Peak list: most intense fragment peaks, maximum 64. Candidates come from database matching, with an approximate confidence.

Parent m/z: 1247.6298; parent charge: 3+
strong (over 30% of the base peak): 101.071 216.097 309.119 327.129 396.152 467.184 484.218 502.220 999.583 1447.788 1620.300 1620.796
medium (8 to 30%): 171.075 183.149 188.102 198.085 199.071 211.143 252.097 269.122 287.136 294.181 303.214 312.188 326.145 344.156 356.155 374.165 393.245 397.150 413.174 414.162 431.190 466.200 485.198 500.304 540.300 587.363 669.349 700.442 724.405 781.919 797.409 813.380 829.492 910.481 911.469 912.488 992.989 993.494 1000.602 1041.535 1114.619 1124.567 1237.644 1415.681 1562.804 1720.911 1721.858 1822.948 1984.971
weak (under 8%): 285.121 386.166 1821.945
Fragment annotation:
m/z 101.07: a1
m/z 183.15: internal PL-CO
m/z 188.10: a2
m/z 198.09: b2-H2O
m/z 199.07: b2-NH3
m/z 211.14: internal PL
m/z 216.10: b2
m/z 269.12: internal QSA-H2O
m/z 287.14: internal QSA
m/z 294.18: y5²⁺
m/z 303.21: y2
m/z 312.19: internal PLT
m/z 326.15: b3-H2O
m/z 327.13: b3-NH3
m/z 344.16: b3
m/z 374.17: internal SQSA
m/z 413.17: b4-H2O
m/z 414.16: b4-NH3
m/z 431.19: b4
m/z 484.22: b5-H2O
m/z 485.20: b5-NH3
m/z 500.30: y9²⁺
m/z 502.22: b5
m/z 540.30: internal PLTVE
m/z 587.36: y5
m/z 669.35: internal PLTVEE
m/z 700.44: y6
m/z 724.41: y13²⁺
m/z 781.92: y14²⁺
m/z 829.49: y7
m/z 911.47: y17²⁺
m/z 912.49: b9
m/z 992.99: y18²⁺
m/z 993.49: y18²⁺ M+1
m/z 999.58: y9
m/z 1041.54: b10
m/z 1114.62: y10
m/z 1447.79: y13
m/z 1562.80: y14
m/z 1620.30: y29²⁺
m/z 1620.80: y29²⁺ M+1
m/z 1720.91: y16
m/z 1821.95: y17
m/z 1822.95: y17 M+1
m/z 1984.97: y18
Peptide candidates:
  QSQSAPLTVEEQIMTIYTGTN[+0.9840]GYLDGLEIGQVRK, probability 99%
Modified residues: deamidation on N21
Chemical formula: C162H262N42O57S
Monoisotopic mass: 3739.8615 Da
Error: +1.6 ppm
Cleavages seen: 17 of 33
Taxon: Arabidopsis thaliana
Neutral mass: 3739.868 Da
Residues whose order the peaks leave open: Q1-S2, P6-V9, E11-I16, G19-T20, G22-L24, G26-L27, G30-V32, R33-K34

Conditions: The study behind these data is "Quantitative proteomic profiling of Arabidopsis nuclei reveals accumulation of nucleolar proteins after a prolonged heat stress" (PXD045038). Source species: Arabidopsis thaliana. Sample details: strain: Col-0; material: seedling nuclei; time: 15-day-old seedlings; medium: MS medium with 1% sucrose; extract: nuclear protein extract. The proteins were cleaved with trypsin. The mass spectrometer was Q Exactive Plus.